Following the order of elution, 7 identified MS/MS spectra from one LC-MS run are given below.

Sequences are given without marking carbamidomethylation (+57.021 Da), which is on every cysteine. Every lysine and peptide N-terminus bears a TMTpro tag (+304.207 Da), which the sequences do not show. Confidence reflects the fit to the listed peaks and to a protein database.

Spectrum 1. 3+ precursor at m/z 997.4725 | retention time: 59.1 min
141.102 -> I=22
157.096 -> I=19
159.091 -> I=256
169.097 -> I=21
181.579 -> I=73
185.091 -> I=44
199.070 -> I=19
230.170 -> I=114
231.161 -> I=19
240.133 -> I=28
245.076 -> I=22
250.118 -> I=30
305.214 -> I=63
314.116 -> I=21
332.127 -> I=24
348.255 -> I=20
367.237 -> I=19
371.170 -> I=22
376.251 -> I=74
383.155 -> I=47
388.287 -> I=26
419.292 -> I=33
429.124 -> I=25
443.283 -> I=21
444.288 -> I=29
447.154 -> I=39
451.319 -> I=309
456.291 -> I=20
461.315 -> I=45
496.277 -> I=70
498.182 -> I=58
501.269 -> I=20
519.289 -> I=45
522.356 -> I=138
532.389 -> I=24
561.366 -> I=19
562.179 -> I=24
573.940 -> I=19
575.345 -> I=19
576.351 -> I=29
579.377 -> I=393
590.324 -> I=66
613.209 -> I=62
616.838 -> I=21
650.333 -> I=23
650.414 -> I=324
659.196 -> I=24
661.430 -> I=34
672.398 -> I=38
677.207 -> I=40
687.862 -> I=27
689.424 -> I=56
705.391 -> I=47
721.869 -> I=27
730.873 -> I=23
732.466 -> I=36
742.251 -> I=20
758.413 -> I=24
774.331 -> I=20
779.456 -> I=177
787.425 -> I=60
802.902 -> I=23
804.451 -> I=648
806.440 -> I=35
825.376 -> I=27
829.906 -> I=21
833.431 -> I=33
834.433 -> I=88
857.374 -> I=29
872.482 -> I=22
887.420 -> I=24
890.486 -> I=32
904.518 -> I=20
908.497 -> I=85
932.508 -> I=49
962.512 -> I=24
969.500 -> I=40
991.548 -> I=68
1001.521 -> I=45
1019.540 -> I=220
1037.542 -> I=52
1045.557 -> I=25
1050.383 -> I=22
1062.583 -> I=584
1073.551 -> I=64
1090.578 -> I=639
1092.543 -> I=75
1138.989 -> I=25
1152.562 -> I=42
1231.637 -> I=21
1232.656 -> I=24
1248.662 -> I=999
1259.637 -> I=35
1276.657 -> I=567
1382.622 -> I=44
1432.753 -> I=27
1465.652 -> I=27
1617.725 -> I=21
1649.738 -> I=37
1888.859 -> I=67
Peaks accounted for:
y1+ 451.319
y2+ 522.356
y3+ 579.377
y4+ 650.414
y5+ 779.456
y6+ 908.497
y7+ 1037.542
y8+ 1152.562
y10+ 1382.622
y13++ 857.374
b1+ 461.315
b1++ 231.161
b3+ 689.424
b4+ 804.451
b5+ 932.508
b6+ 1019.540
b7+ 1090.578
b8+ 1276.657
b10++ 730.873
y3-H2O+ 561.366
y6-H2O+ 890.486
y11-CH4SO+ 1465.652
y13-CH4SO+ 1649.738
y13-CH4SO++ 825.376
b3-NH3+ 672.398
b4-NH3+ 787.425
b6-H2O++ 501.269
b7-NH3+ 1073.551
b8-NH3+ 1259.637
b10-H2O++ 721.869
b14-CH4SO+ 1888.859
a2+ 532.389
a3+ 661.430
a5+ 904.518
a6+ 991.548
a7+ 1062.583
a8+ 1248.662
int(PS-CO) 157.096
int(PS) 185.091
int(ED) 245.076
int(PSM(ox)-H2O) 314.116
int(PSM(ox)) 332.127
int(WPS) 371.170
int(PSM(ox)D) 447.154
int(PSM(ox)DD) 562.179
int(PSM(ox)DDD) 677.207
Imm-W 159.091
intact tag 305.214
Potential peptides:
- RVEDQSAWPSM(ox)DDDEEEAGAK via the M+1 peak (prob. 98%)

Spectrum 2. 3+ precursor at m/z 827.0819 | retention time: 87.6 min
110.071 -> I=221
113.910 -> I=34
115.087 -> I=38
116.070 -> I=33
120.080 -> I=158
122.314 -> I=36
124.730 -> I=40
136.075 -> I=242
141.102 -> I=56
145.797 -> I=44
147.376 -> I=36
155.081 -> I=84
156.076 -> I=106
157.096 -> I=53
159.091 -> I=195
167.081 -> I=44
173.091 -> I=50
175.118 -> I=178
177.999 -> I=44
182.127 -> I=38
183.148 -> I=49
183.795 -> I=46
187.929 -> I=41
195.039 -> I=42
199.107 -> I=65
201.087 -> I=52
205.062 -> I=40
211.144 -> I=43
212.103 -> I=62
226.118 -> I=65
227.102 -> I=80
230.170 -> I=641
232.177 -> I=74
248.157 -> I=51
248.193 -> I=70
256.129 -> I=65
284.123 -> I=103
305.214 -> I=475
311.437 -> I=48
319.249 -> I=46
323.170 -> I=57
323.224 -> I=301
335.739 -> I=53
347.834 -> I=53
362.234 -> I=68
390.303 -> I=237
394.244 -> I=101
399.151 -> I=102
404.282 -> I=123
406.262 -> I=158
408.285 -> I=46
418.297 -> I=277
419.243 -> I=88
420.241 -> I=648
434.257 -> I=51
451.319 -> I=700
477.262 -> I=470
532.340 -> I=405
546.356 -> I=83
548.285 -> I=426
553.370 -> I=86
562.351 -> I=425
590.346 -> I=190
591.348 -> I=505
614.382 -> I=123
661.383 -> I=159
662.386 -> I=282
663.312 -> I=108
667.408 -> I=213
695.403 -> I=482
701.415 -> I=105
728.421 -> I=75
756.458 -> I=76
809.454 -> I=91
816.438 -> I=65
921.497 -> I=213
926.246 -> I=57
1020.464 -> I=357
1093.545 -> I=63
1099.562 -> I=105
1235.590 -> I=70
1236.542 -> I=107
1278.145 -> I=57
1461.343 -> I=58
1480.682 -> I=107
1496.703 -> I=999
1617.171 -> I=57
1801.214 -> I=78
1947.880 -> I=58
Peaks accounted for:
y1+ 451.319
y2+ 614.382
y3+ 701.415
y4+ 816.438
y7+ 1099.562
y14+ 1947.880
b1+ 418.297
b2+ 532.340
b3+ 695.403
b5+ 921.497
b7+ 1093.545
a1+ 390.303
a3+ 667.408
int(TPG) 256.129
int(PGE) 284.123
int(PEN(deam)G) 399.151
Imm-Y 136.075
Imm-W 159.091
intact tag 305.214
Potential peptides:
- LNYPEN(deam)GWTPGEDSYK (prob. 90%)

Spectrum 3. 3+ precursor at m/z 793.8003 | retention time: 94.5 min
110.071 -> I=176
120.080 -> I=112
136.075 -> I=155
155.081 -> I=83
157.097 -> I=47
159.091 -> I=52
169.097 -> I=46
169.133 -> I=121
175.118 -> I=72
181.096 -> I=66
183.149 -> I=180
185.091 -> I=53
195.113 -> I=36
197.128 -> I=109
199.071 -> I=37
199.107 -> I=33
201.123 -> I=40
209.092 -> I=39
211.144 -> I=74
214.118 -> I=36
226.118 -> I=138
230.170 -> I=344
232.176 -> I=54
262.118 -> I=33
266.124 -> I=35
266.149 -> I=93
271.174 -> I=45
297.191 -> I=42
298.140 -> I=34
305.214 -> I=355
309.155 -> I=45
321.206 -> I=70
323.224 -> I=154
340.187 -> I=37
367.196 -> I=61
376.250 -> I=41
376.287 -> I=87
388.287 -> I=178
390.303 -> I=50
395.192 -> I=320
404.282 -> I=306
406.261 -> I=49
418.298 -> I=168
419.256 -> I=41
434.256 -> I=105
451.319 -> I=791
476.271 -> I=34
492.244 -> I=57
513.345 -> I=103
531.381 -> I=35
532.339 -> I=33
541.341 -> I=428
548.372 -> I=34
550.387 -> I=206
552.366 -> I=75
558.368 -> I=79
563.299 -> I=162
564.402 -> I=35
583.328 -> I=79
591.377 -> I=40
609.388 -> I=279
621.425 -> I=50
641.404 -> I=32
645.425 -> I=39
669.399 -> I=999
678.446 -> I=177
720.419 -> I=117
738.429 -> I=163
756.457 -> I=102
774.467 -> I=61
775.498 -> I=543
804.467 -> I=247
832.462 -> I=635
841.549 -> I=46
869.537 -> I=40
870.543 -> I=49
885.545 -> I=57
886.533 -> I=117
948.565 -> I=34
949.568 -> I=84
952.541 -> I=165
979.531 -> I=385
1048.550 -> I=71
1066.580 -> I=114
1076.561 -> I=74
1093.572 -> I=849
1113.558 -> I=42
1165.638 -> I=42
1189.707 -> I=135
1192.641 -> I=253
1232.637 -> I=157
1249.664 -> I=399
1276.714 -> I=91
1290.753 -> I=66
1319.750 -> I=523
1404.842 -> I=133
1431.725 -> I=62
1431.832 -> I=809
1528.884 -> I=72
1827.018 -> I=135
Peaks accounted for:
y1+ 451.319
y2+ 550.387
y3+ 621.425
y4+ 678.446
y5+ 775.498
b1+ 404.282
b2+ 541.341
b2++ 271.174
b3+ 669.399
b4+ 832.462
b5+ 979.531
b6+ 1093.572
b7+ 1192.641
b8+ 1249.664
y6-NH3+ 886.533
b8-NH3+ 1232.637
a1+ 376.287
a2+ 513.345
a3+ 641.404
a4+ 804.467
int(PG) 155.081
int(VG) 157.097
int(NV) 214.118
int(QP) 226.118
int(FN) 262.118
int(HQ) 266.124
Imm-H 110.071
Imm-F 120.080
Imm-Y 136.075
intact tag 305.214
Potential peptides:
- VHQYFNVGLIQPGAVK via the M+1 peak (prob. 99%)

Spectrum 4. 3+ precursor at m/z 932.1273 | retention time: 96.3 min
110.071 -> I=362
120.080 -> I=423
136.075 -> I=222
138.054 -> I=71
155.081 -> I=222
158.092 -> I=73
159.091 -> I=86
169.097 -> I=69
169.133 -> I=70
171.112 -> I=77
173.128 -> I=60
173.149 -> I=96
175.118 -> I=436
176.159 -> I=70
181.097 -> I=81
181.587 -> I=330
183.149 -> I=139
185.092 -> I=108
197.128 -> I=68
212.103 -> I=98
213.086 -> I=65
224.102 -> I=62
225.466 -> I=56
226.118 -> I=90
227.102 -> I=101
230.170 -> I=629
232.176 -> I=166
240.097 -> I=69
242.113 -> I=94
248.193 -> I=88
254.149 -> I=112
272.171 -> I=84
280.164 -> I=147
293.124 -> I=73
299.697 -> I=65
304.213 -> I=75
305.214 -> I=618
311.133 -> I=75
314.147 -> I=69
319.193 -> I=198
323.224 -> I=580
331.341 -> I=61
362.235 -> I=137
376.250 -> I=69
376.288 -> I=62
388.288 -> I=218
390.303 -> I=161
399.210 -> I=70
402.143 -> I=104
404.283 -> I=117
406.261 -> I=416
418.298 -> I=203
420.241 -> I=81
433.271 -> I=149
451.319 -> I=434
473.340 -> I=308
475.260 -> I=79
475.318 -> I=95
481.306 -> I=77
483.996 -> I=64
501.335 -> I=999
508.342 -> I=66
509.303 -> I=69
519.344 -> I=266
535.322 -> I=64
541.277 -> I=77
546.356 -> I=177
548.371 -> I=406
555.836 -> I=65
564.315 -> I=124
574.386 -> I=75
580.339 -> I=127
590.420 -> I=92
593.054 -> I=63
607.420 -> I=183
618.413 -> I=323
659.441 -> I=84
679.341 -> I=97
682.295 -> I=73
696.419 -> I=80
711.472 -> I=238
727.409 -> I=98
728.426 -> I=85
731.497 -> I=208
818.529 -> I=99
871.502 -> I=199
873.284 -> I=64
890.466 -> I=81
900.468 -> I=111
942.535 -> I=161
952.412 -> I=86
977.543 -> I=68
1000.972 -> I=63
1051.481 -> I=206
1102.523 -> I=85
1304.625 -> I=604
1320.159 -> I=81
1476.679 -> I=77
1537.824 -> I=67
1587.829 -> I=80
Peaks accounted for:
y1+ 175.118
y5+ 475.260
y9+ 952.412
y10+ 1051.481
y13+ 1304.625
b2+ 501.335
b4+ 711.472
b5+ 871.502
b6+ 942.535
y1-NH3+ 158.092
a2+ 473.340
int(PGS-H2O) 224.102
int(APG) 226.118
int(PGS) 242.113
int(PGV) 254.149
int(PGSC) 402.143
Imm-F 120.080
intact tag 305.214
Potential peptides:
- PVPLCAPGSCFPGVVCSETATGAR (prob. 90%)

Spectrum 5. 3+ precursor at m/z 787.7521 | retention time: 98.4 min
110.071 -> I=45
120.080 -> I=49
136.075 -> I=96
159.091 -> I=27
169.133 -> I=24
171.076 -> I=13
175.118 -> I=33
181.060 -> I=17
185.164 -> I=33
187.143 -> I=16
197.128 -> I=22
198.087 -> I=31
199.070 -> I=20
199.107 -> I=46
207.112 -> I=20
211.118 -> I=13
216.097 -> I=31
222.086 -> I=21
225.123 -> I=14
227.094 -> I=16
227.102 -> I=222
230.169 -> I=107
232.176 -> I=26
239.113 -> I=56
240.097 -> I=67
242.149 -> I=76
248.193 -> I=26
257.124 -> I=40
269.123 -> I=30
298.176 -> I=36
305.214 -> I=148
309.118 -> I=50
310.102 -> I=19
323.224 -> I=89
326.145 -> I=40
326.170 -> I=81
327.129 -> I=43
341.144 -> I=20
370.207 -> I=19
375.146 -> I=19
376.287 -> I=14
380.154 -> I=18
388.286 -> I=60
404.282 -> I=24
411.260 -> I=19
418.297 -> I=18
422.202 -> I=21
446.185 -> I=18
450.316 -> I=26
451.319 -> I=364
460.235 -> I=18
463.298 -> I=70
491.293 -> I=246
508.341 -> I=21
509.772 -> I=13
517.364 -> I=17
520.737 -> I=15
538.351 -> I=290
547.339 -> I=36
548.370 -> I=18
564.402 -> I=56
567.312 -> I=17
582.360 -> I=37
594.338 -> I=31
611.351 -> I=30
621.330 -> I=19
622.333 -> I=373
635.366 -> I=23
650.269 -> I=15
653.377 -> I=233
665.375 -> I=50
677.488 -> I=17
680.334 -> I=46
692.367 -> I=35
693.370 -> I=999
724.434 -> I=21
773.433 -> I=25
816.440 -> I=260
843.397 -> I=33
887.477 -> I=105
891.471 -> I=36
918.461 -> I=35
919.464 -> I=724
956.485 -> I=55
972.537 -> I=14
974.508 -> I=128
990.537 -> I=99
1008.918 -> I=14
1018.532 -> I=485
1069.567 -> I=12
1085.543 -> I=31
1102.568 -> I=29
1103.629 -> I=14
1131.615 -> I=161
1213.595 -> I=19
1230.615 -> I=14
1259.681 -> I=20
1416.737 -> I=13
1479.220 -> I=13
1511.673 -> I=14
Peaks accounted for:
y1+ 451.319
y2+ 538.351
y3+ 653.377
y4+ 816.440
y5+ 887.477
y6+ 974.508
y7+ 1102.568
y8+ 1230.615
b1+ 491.293
b2+ 622.333
b3+ 693.370
b5+ 919.464
b6+ 1018.532
b7+ 1131.615
b8+ 1259.681
y3-H2O+ 635.366
y7-NH3+ 1085.543
y8-NH3+ 1213.595
a1+ 463.298
a2+ 594.338
a3+ 665.375
a5+ 891.471
a6+ 990.537
a7+ 1103.629
int(QS-H2O) 198.087
int(PE-CO) 199.107
int(QS) 216.097
int(PE) 227.102
int(IQ) 242.149
int(QQ) 257.124
int(PEV) 326.170
int(IQQ) 370.207
int(PEVIQ) 567.312
Imm-Y 136.075
Imm-W 159.091
intact tag 305.214
Potential peptides:
- WMAPEVIQQSAYDSK (prob. 99%)

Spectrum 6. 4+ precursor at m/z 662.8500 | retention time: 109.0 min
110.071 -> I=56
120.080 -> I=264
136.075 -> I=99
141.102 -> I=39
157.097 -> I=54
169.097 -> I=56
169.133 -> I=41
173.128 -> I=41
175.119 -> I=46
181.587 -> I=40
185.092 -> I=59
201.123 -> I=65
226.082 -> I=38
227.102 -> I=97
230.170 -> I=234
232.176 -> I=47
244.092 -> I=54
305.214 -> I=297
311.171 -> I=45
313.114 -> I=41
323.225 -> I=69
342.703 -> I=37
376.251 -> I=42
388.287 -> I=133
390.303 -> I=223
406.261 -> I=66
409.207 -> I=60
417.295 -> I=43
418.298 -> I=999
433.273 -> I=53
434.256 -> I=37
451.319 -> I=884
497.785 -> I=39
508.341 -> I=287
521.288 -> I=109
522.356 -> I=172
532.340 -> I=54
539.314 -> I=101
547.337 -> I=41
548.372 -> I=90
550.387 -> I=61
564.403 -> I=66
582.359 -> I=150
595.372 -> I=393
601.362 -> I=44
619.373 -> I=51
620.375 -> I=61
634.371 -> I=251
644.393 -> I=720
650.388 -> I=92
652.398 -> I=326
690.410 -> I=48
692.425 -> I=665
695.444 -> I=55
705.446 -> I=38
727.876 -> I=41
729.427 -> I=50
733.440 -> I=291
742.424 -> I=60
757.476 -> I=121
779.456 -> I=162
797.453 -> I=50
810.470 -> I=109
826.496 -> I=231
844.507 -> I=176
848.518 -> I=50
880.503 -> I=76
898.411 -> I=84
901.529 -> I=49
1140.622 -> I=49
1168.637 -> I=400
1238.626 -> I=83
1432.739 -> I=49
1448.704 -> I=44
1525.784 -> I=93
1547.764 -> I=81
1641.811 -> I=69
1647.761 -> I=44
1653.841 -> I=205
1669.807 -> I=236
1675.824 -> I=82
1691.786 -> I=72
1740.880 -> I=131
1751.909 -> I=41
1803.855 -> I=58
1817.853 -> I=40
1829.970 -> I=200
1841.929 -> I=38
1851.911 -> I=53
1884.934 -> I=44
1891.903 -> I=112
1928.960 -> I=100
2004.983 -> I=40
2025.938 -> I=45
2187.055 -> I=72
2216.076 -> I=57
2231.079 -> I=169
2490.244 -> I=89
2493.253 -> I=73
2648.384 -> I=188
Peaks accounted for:
y1+ 451.319
y2+ 508.341
y3+ 595.372
y4+ 692.425
y5+ 779.456
y6+ 880.503
y13+ 1691.786
y15+ 1891.903
y16+ 2004.983
y18+ 2231.079
b1+ 418.298
b3+ 644.393
b4+ 757.476
b5+ 844.507
b8+ 1238.626
b12+ 1669.807
b5-H2O+ 826.496
b14-H2O+ 1851.911
a1+ 390.303
a12+ 1641.811
precursor+ 2648.384
int(SP-CO) 157.097
int(IS-CO) 173.128
int(SP) 185.092
int(IS) 201.123
int(PE) 227.102
intact tag 305.214
Potential peptides:
- IPEISIQDMTAQVTSPSGK with a calcium ion in place of two protons (+37.947 Da); the site is not settled (prob. 90%)

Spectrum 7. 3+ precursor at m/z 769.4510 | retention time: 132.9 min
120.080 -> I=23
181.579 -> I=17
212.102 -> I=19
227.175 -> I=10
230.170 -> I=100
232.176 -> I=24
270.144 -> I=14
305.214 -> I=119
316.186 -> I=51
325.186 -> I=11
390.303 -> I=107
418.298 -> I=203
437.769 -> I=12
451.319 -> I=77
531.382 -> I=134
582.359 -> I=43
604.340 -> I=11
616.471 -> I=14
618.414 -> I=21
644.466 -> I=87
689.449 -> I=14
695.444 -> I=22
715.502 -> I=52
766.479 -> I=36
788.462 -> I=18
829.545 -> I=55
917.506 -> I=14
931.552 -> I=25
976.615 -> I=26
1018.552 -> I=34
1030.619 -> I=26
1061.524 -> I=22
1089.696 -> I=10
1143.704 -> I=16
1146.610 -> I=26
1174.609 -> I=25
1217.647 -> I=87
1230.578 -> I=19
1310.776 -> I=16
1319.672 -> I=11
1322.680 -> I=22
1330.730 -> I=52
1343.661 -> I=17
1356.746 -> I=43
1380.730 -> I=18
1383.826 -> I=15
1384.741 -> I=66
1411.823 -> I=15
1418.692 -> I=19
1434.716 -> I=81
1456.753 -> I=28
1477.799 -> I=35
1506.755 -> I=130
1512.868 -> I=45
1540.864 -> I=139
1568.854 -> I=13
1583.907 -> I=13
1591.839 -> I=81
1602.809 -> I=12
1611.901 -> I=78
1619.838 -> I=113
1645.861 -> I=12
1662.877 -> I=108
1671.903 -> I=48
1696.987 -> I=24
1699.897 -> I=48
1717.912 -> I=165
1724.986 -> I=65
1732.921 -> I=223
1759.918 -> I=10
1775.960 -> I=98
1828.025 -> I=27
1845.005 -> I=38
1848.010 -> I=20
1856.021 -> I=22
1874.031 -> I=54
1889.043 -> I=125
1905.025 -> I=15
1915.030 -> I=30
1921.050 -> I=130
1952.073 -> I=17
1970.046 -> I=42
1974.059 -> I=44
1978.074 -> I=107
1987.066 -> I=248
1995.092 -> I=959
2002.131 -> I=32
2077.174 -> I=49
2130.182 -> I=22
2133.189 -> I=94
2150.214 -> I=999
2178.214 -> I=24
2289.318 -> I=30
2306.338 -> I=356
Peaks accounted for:
y1+ 451.319
y2+ 582.359
y3+ 695.444
y4+ 766.479
y5+ 917.506
y6+ 1018.552
y7+ 1146.610
y8+ 1217.647
y9+ 1330.730
y10+ 1477.799
y11+ 1591.839
y12+ 1662.877
y13+ 1775.960
y14+ 1889.043
b1+ 418.298
b2+ 531.382
b3+ 644.466
b4+ 715.502
b5+ 829.545
b6+ 976.615
b7+ 1089.696
b11+ 1540.864
b12+ 1611.901
b13+ 1724.986
b14+ 1856.021
y12-NH3+ 1645.861
b8-NH3+ 1143.704
a1+ 390.303
a3+ 616.471
a11+ 1512.868
a12+ 1583.907
a13+ 1696.987
a14+ 1828.025
precursor+ 2306.338
Imm-F 120.080
intact tag 305.214
Potential peptides:
- ILLANFLAQTEALMK and a sodium ion in place of a proton (+21.982 Da), position not fixed by the fragments (prob. 90%)

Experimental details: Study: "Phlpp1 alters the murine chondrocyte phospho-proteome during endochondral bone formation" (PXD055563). Sample from Mus musculus. The enzyme used for digestion was trypsin. Acquisition was done on Orbitrap Fusion Lumos.